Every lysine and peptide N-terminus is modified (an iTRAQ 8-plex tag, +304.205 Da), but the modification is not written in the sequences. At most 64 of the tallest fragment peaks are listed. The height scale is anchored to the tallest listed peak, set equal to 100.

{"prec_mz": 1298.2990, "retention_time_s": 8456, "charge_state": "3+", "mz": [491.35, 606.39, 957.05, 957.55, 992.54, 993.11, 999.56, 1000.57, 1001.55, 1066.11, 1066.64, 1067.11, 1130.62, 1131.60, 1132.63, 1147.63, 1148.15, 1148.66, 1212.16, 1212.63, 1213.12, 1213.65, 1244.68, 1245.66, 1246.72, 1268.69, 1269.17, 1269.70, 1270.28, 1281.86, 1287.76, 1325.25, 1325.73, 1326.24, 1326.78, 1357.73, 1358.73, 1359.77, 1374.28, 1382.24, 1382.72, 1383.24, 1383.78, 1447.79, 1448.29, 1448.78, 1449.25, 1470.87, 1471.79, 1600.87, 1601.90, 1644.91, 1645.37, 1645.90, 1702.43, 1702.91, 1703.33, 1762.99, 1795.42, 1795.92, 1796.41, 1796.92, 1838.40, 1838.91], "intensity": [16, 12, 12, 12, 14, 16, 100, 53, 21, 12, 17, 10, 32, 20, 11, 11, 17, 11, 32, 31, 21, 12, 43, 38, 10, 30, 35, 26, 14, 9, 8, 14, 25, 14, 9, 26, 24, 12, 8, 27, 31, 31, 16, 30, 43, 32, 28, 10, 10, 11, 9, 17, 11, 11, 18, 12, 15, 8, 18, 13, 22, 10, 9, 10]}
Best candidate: ADN[Deamidated]NFNKEQQNAFYEILNMPNLNEEQR [50%] or ADNNFNKEQQN[Deamidated]AFYEILNMPNLNEEQR [10%] or ADNNFNKEQ[Deamidated]QNAFYEILNMPNLNEEQR [10%] or ADNNFNKEQQ[Deamidated]NAFYEILNMPNLNEEQR [5%]
Positional isomers that this scan does not fully resolve.
Measured neutral mass: 3891.875 Da
What each peak is under the best match: {"999.56": "y8+", "1000.57": "y8+ 13C", "1244.68": "y10+", "1245.66": "y10+ 13C", "1130.62": "y9+", "1212.16": "b15++", "1268.69": "b16++", "1447.79": "b19++", "1382.24": "b18++", "1357.73": "y11+", "1358.73": "y11+ 13C", "1131.60": "y9+ 13C", "491.35": "b2+", "992.54": "b12++", "1325.25": "b17++", "1795.92": "b25++", "606.39": "b3+", "957.05": "b11++", "1066.11": "b13++", "1147.63": "b14++", "1600.87": "b22-H2O++", "1470.87": "y12+", "1471.79": "y12+ 13C", "1762.99": "y14+"}

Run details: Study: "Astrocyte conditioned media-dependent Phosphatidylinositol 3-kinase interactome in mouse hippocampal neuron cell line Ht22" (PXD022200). The sample is from Mus musculus. The study asks which proteins bind neuronal PI3K in response to astrocyte-secreted signals. Sample conditions: strain: Ht22; material: cells; extract: PI3K p85 immunoprecipitate; mixed channels: astrocyte conditioned media x3, cell-free media x3, blocking-peptide negative control. The protease here was trypsin. For these measurements the instrument was Orbitrap Fusion and fragmentation was done by CID. Fragment m/z values are accurate only to about 0.5.